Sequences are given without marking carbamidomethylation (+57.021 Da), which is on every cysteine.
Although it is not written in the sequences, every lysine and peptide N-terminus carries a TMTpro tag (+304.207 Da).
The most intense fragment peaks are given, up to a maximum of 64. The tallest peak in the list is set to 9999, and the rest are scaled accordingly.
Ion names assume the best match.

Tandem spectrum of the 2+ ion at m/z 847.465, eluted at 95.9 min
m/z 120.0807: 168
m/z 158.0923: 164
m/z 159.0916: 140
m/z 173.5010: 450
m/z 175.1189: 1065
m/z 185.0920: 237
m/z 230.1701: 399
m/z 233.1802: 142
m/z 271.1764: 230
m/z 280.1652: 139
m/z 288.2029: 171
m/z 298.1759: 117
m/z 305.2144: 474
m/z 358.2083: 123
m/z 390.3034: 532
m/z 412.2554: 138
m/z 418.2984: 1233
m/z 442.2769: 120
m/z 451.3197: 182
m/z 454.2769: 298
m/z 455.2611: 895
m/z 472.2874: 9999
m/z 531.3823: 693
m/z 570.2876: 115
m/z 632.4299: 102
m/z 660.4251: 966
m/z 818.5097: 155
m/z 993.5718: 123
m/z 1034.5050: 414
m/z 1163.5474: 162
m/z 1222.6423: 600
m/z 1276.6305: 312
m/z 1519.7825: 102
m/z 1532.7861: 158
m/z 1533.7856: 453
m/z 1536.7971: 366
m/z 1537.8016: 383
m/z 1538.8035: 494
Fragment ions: 175.1189 [y1 +R]; 288.2029 [y2 +L]; 472.2874 [y4 +PS]; 1034.5050 [y8]; 1163.5474 [y9 +E]; 1276.6305 [y10 +L]; 418.2984 [b1 +L]; 531.3823 [b2 +L]; 660.4251 [b3 +E]; 993.5718 [b5 +WF]; 1222.6423 [b7 +ND]; 158.0923 [y1-NH3]; 271.1764 [y2-NH3]; 358.2083 [y3-NH3]; 454.2769 [y4-H2O]; 455.2611 [y4-NH3]; 570.2876 [y5-NH3]; 390.3034 [a1]; 632.4299 [a3]; 185.0920 [internal-PS]; 280.1652 [internal-PSL-H2O]; 298.1759 [internal-PSL]; 120.0807 [imm(F)]; 159.0916 [imm(W)]; 305.2144 [intact tag]
Assignment: LLEWFNDPSLR [0.99]
Mods: only the fixed ones
Elemental formula: C73[13C]7H121N17[15N]2O21
Calculated mass: 1692.9160 Da
Intensity explained: 85%
From protein: Rap guanine nucleotide exchange factor 2 (Rapgef2, F1M386)
Protein positions: 316-326

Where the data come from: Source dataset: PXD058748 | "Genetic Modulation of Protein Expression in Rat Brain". The origin of the sample is Rattus norvegicus. The sample: material: whole brain. The sample was digested using trypsin. Setup: Orbitrap Fusion, HCD.